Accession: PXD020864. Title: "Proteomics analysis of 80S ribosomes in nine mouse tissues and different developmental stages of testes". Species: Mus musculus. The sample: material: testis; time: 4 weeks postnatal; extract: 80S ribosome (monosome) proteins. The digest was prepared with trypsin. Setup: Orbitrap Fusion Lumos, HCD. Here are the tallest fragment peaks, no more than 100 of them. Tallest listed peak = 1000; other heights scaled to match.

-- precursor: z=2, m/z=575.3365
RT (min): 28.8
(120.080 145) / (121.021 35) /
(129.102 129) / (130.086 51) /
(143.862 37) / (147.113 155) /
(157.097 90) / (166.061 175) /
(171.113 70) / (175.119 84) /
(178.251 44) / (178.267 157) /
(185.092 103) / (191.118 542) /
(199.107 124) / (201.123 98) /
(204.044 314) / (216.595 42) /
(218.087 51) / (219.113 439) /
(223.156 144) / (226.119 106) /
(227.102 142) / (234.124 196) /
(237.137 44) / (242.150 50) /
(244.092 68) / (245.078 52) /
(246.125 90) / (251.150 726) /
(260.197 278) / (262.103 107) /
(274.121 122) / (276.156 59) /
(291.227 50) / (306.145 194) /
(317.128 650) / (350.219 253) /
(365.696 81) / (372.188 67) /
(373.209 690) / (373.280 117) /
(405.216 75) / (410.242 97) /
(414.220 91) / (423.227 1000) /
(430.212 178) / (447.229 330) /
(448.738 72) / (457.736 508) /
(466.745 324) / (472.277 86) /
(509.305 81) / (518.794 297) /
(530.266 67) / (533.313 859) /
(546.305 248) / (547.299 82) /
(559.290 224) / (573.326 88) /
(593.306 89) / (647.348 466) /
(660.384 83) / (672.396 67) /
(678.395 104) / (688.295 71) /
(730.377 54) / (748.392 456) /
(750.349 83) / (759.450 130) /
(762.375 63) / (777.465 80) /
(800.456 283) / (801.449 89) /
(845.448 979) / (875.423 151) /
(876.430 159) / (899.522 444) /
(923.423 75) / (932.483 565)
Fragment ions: 147.113 is y1, 276.156 is y2, 373.209 is y3, 472.277 is y4, 573.326 is y5, 672.396 is y6, 800.456 is y7, 899.522 is y8, 518.794 is y9^2, 251.150 is b2, 350.219 is b3, 678.395 is b6, 777.465 is b7, 129.102 is y1-H2O, 130.086 is y1-NH3, 660.384 is b6-H2O, 759.450 is b7-H2O, 223.156 is a2
Suggested sequence: LHVQVTVPEK
How sure: confident, 99%
Modifications: none
Elemental formula: C52H88N14O15
Precursor mass error: +2.7 ppm
Bonds covered: 9 of 9
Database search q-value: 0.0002
Species: Mus musculus
Measured neutral mass: 1148.658 Da
Order not shown by the fragments: none
Probably co-isolated: AFSPTTVNTGR, charge 2, m/z 575.79; its peaks: 175.119 is y1, 219.113 is b2, 306.145 is b3, 447.229 is y4, 647.348 is y6, 748.392 is y7, 845.448 is y8, 932.483 is y9